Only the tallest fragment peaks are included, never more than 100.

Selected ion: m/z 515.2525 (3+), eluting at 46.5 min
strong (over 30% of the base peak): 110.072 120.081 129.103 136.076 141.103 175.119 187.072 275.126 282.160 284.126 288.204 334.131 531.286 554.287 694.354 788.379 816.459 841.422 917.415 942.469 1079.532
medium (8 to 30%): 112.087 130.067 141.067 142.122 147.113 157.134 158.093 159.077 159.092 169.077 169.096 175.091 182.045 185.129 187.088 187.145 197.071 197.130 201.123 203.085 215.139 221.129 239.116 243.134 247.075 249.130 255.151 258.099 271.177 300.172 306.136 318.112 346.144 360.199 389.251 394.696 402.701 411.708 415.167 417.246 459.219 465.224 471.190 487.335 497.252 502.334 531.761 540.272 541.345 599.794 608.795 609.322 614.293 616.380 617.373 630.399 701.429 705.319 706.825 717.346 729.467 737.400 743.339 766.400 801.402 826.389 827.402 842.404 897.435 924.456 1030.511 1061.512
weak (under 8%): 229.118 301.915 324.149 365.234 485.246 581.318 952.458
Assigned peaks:
y1	175.12
y3	360.20
y4	497.25
y4²⁺	249.13
y5	554.29
y6	717.35
y7	788.38
y7²⁺	394.70
y8	917.42
y8²⁺	459.22
y9	1030.51
b2	169.10
b3	284.13
b4	415.17
b8	827.40
y1-NH3	158.09
a2	141.10
int ADM	318.11
int DMV	346.14
H immonium	110.07
R-NH3 immonium	112.09
Y immonium	136.08
Candidate peptides:
#1 PADMVIEAYGHGQR - high
Mods: none
Molecular formula: C66H102N20O21S
Calculated mass: 1542.7249 Da
Error: +7.0 ppm
From protein: Pyridoxal phosphate homeostasis protein (PLPBP, O94903)
Protein positions: 50-63
Protein's organism: Homo sapiens

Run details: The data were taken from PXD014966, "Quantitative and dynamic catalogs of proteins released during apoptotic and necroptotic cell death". The origin of the sample is Homo sapiens. The study maps proteins released by human myeloid cells undergoing TNF-induced apoptosis or necroptosis using label-free proteomics in time-course experiments. These runs are total proteomes of cells treated with vehicle, a caspase inhibitor, or TNF plus a SMAC mimetic for 1 to 7 hours. The sample: time: 7 h; method: label-free. Peptides were generated by digestion with trypsin. The spectra were recorded with HCD fragmentation.